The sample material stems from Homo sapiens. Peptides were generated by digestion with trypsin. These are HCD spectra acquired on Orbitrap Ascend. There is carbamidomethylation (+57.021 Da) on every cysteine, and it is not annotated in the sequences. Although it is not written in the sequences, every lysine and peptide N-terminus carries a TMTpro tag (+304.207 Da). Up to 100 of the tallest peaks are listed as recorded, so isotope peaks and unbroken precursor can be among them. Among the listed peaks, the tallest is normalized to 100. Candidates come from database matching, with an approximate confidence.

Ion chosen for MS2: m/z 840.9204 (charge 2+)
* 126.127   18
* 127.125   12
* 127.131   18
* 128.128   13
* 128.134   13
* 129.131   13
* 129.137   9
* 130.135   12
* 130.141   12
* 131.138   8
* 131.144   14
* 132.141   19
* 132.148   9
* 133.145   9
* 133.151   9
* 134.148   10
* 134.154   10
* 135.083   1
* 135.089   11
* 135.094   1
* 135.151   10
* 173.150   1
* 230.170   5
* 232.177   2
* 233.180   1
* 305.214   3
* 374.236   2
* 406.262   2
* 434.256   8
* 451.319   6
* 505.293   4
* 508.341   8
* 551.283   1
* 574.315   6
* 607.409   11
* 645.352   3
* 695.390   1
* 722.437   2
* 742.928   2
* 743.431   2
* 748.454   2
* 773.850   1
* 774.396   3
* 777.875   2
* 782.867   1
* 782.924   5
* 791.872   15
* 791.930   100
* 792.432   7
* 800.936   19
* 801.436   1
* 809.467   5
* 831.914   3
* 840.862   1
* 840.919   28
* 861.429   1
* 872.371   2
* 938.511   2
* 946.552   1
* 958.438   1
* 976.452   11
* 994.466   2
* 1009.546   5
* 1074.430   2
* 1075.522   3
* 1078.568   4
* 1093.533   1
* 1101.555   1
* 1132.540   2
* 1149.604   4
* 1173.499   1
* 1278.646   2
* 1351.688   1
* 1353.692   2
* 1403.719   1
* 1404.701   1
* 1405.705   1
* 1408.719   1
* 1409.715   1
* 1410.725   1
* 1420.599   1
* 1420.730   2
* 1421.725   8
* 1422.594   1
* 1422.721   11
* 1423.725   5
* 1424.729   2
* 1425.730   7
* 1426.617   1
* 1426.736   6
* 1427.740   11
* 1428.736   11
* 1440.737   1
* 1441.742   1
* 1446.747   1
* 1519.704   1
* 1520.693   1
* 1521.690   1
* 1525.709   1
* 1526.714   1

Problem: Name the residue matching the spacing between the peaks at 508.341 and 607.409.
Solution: The step is 99.068; valine (V) has residue mass 99.068 and matches it.

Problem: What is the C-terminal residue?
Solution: Residue: lysine (K).

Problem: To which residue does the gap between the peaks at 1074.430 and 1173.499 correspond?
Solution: For a gap of 99.069, the match is valine (V), with residue mass 99.068.

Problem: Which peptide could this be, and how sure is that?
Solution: EAS(+79.97)AESDVGK
Estimated confidence: 0.99

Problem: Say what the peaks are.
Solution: 126.127 reporter ion, 127.125 reporter ion, 127.131 reporter ion, 128.128 reporter ion, 128.134 reporter ion, 129.131 reporter ion, 129.137 reporter ion, 130.135 reporter ion, 130.141 reporter ion, 131.138 reporter ion, 131.144 reporter ion, 132.141 reporter ion, 132.148 reporter ion, 133.145 reporter ion, 133.151 reporter ion, 134.148 reporter ion, 134.154 reporter ion, 135.151 reporter ion, 305.214 intact tag, 406.262 a1, 434.256 b1, 451.319 y1, 505.293 b2, 508.341 y2, 574.315 b3-H3PO4, 607.409 y3, 645.352 b4-H3PO4, 722.437 y4, 774.396 b5-H3PO4, 791.930 parent-H3PO4++, 792.432 parent-H3PO4++ isotope, 809.467 y5, 831.914 parent-H2O++, 840.919 parent++, 861.429 b6-H3PO4, 872.371 b5, 938.511 y6, 976.452 b7-H3PO4, 1009.546 y7, 1074.430 b7, 1075.522 b8-H3PO4, 1078.568 y8-H3PO4, 1132.540 b9-H3PO4, 1149.604 y9-H3PO4, 1173.499 b8

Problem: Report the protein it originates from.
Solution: Protein ITPRID2 (ITPRID2, P28290), residues 639 to 648.

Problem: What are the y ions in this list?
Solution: y1, y2, y3, y4, y5, y6 and y7.